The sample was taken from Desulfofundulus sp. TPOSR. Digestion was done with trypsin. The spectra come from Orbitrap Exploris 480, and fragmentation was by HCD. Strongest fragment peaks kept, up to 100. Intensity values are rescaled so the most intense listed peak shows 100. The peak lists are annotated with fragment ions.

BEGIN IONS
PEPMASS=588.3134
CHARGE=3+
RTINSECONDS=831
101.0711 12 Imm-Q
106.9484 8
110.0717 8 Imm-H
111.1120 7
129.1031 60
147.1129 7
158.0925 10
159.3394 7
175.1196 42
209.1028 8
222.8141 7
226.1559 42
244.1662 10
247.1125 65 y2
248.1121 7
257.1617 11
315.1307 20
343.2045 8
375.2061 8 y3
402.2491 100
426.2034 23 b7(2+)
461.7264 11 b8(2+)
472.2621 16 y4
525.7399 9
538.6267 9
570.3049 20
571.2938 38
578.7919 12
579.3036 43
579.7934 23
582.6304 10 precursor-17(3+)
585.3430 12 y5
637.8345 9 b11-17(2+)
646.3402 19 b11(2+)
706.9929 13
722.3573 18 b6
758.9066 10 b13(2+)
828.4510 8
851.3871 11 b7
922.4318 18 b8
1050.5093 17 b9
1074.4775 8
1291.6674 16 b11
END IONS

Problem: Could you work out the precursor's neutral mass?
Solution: From (m/z − 1.00728) × 3 we get 1761.918 Da.

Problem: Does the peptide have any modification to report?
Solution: No, there is none to report.

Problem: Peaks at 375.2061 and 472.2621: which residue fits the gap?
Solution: The difference is 97.0560, which corresponds to proline (P), residue mass 97.0528.

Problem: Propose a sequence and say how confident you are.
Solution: LRHEADEAQKIPKPM (prob. 90%)

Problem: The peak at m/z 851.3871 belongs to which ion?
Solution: The ion at m/z 851.3871 is b7, corresponding to the first 7 residues (LRHEADE), charge 1+.

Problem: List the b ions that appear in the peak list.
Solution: b6, b7, b8, b9, b11 and b13.

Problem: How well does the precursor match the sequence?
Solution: Calculation gives m/z 588.3138, hence an error of -0.7 ppm.